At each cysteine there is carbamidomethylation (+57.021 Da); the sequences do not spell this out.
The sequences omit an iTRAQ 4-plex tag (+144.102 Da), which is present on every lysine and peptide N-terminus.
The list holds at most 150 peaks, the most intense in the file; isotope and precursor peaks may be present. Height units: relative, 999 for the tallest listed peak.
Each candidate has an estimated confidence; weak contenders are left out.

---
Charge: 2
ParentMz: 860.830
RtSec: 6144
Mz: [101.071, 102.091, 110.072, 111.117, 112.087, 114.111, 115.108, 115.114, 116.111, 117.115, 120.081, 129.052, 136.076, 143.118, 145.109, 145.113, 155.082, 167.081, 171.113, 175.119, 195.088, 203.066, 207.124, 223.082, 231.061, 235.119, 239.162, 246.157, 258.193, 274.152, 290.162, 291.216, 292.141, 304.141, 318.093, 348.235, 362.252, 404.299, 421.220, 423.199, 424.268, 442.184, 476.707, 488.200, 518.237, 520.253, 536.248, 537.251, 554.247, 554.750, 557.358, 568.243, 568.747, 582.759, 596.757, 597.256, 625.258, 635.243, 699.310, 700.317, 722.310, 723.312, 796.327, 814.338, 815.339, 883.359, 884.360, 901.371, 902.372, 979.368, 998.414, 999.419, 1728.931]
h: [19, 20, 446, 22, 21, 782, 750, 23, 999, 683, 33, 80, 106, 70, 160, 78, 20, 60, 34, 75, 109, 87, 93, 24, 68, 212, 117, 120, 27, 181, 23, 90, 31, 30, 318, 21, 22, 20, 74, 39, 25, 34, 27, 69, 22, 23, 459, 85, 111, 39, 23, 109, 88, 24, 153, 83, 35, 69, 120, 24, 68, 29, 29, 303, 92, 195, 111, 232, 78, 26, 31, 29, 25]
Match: EFDYDSPHGLDS[Phospho]D
Reliability: very strong, 99%
Not ruled out: none
Modified residues: phosphorylation on S12
Formula: C68[13C]3H98N16[15N]O31P
Calculated monoisotopic mass: 1719.6423 Da
Intensity explained: 86%
Taxon: Mus musculus
Precursor neutral mass: 1719.645 Da
Residues whose order the peaks leave open: L10-D13
Fragment annotation: b1 at 274.15, b2 at 421.22, b3 at 536.25, b4 at 699.31, b5 at 814.34, b6 at 901.37, b7 at 998.41, b8 2+ at 568.24, b9 2+ at 596.76, y2-H3PO4 at 203.07, y3-H3PO4 at 318.09, y5-H3PO4 at 488.20, y6-H3PO4 at 625.26, y7-H3PO4 at 722.31, b3-H2O at 518.24, b5-H2O at 796.33, b6-H2O at 883.36, a1 at 246.16, int(GL-CO) at 143.12, int(GL) at 171.11, int(HG) at 195.09, int(PH-CO) at 207.12, int(PH) at 235.12, int(PHG) at 292.14, int(HGLD) at 423.20, int(PHGLD) at 520.25, imm. H at 110.07, imm. F at 120.08, imm. Y at 136.08, intact tag at 145.11, tag reporter at 114.11, tag reporter at 115.11, tag reporter at 115.11, tag reporter at 116.11, tag reporter at 117.12, b3 isotope at 537.25, b8 2+ isotope at 568.75, b9 2+ isotope at 597.26, b4 isotope at 700.32, y7-H3PO4 isotope at 723.31, b5 isotope at 815.34, b6-H2O isotope at 884.36, b6 isotope at 902.37, b7 isotope at 999.42

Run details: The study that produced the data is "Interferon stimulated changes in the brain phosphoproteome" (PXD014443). The sample was sourced from Mus musculus. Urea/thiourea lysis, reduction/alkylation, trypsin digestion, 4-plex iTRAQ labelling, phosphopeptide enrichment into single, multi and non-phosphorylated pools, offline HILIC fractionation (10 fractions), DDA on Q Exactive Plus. Sample details: material: primary astrocytes; extract: singly phosphorylated peptides; fraction: 2. The sample was digested using trypsin.